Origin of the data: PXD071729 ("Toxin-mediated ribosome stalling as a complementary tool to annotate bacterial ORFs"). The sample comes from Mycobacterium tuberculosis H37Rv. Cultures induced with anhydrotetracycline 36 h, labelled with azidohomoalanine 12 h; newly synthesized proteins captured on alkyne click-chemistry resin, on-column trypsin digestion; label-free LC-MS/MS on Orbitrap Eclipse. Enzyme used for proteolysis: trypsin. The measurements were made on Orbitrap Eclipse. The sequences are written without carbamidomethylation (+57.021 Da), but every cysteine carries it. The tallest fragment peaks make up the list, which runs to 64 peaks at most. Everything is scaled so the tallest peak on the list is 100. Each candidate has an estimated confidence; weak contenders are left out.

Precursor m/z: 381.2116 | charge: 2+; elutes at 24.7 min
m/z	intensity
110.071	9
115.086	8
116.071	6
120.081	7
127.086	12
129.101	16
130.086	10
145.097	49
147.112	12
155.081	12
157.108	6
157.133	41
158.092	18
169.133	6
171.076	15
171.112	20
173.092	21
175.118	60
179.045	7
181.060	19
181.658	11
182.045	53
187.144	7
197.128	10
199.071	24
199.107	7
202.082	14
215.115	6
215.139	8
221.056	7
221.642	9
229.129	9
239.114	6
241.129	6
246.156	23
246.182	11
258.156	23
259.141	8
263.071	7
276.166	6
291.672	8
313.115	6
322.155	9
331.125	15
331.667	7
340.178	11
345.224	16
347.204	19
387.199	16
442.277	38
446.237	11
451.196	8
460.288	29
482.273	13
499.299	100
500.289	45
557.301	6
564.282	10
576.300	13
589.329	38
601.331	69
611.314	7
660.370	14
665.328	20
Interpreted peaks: 175.12 y1 +R; 276.17 y2 +T; 347.20 y3 +A; 460.29 y4 +L; 589.33 y5 +E; 660.37 y6 +A; 173.09 b2 +TA; 157.11 y1-H2O; 158.09 y1-NH3; 258.16 y2-H2O; 259.14 y2-NH3; 442.28 y4-H2O; 221.64 y4-H2O²⁺; 155.08 b2-H2O; 145.10 a2
Peptide candidates: {"TAELATR": "secure, 99%"}
Modifications: none
Mass error: +1.0 ppm
Explained intensity: 31%
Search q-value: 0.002
Taxon: Mycobacterium tuberculosis
Precursor neutral mass: 760.409 Da
Order taken from the database: none